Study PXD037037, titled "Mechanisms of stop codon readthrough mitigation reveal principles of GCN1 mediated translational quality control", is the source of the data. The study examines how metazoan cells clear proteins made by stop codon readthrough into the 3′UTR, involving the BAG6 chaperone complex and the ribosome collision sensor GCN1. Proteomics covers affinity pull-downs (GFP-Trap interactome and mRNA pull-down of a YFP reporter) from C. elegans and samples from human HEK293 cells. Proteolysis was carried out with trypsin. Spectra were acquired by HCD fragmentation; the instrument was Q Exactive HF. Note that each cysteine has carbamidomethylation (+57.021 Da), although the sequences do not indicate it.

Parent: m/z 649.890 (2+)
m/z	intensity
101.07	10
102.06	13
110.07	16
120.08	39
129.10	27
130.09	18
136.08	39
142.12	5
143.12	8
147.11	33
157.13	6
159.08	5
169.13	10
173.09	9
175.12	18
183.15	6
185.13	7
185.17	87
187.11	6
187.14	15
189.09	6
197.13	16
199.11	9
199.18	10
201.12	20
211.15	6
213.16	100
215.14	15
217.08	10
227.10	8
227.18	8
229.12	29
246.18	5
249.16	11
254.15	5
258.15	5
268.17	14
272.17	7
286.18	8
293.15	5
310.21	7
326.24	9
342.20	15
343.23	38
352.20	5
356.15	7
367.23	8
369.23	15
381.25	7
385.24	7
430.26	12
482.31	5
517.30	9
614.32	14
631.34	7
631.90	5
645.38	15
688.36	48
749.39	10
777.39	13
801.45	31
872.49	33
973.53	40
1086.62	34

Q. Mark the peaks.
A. 147.11 y1 +K | 246.18 y2 +V | 343.23 y3 +P | 430.26 y4 +S | 517.30 y5 +S | 631.34 y6 +N | 688.36 y7 +G | 801.45 y8 +L | 872.49 y9 +A | 973.53 y10 +T | 1086.62 y11 +L | 213.16 b2 +VL | 326.24 b3 +L | 129.10 y1-H2O | 130.09 y1-NH3 | 185.17 a2 | 157.13 int(AL-CO) | 169.13 int(PV-CO) | 173.09 int(TA) | 185.13 int(AL) | 187.14 int(LT-CO) | 197.13 int(PV) | 199.18 int(LL-CO) | 215.14 int(LT) | 227.18 int(LL) | 268.17 int(LTA-H2O) | 286.18 int(LTA)

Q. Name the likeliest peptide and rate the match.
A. VLLTALGNSSPVK [confident, 99%]

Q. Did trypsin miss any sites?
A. No missed sites.